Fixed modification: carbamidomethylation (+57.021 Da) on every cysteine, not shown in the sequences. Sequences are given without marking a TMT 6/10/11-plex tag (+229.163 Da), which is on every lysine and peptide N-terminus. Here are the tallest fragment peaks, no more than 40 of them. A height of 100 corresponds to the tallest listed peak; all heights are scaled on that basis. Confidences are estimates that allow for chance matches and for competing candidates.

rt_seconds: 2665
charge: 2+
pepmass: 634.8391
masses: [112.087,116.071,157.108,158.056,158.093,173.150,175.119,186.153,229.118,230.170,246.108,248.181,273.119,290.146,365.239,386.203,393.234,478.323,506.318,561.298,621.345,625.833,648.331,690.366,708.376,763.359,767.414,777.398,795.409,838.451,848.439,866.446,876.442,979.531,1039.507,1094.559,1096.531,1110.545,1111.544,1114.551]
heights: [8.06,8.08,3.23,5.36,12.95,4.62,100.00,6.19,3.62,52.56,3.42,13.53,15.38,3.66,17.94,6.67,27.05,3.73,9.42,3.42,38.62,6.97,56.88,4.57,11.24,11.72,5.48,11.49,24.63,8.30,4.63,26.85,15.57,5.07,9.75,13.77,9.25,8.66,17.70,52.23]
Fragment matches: 175.119 [y1]; 648.331 [y6]; 230.170 [tag ion]; 621.345 [b3]; 393.234 [b1]; 866.446 [b6]; 795.409 [b5]; 365.239 [a1]; 876.442 [y8]; 273.119 [y2-17]; 1094.559 [b8]; 158.093 [y1-17]; 763.359 [y7]; 777.398 [b5-18]; 708.376 [b4]; 506.318 [b2]; 838.451 [a6]; 112.087 [Imm-R-17]; 625.833 [parent-18^2+]; 386.203 [y3-17]; 767.414 [a5]; 979.531 [b7]; 848.439 [b6-18]; 690.366 [b4-18]; 478.323 [a2]; 290.146 [y2]; 229.118 [internal-LD]; 561.298 [y5]; 246.108 [internal-SSA]; 157.108 [y1-18]
Likeliest peptide: YLDSSALDR
Estimated probability: 99%
Alternatives: none found
Calculated monoisotopic mass: 1267.6611 Da
Precursor error: +2.0 ppm
Protein: Allophycocyanin beta chain (apcB, P06113)
Position in protein: 18-26
Precursor neutral mass: 1267.664 Da

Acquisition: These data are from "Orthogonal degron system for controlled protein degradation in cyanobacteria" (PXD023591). Material from Synechococcus elongatus PCC 7942 = FACHB-805 was analysed. The study installs and optimizes an orthogonal degron system for inducible, controlled protein degradation in the cyanobacterium Synechococcus elongatus PCC 7942. Proteome-wide effects were assessed by TMT-labelled quantitative proteomics comparing uninduced cultures with cultures induced for 2 h and 4 h, three replicates each, all multiplexed in one run. Digestion: trypsin.